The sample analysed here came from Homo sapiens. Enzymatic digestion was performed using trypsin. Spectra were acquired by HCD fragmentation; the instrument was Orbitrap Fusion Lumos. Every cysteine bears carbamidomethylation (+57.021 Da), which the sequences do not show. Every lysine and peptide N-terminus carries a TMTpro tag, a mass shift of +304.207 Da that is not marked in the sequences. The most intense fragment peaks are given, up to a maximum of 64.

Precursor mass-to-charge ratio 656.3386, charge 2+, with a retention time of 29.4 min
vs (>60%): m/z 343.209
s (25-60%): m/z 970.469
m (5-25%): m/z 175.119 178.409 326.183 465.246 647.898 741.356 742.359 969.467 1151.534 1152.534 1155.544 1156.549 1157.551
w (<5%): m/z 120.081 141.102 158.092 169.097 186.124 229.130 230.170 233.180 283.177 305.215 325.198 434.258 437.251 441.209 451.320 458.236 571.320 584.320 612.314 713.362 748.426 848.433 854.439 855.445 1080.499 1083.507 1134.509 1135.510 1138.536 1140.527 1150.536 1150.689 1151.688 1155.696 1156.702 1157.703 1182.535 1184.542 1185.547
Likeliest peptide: CFELDPAR
Probability correct: 0.99
Runners-up: none
Mods: only the fixed ones; Error: +1.0 ppm; Bond coverage: 6 of 7; Protein's organism: Homo sapiens; Measured neutral mass: 1310.663 Da; Order not fixed by the main ion series: P6-A7
Peak annotations:
- y1, 175.119
- y3, 343.209
- y4, 458.236
- y5, 571.320
- b1, 465.246
- b2, 612.314
- b3, 741.356
- b4, 854.439
- b5, 969.467
- y1-NH3, 158.092
- y2-NH3, 229.130
- y3-H2O, 325.198
- y3-NH3, 326.183
- y4-NH3, 441.209
- a1, 437.251
- a2, 584.320
- a3, 713.362
- int(PA-CO), 141.102
- int(PA), 169.097
- immonium F, 120.081
- whole tag, 305.215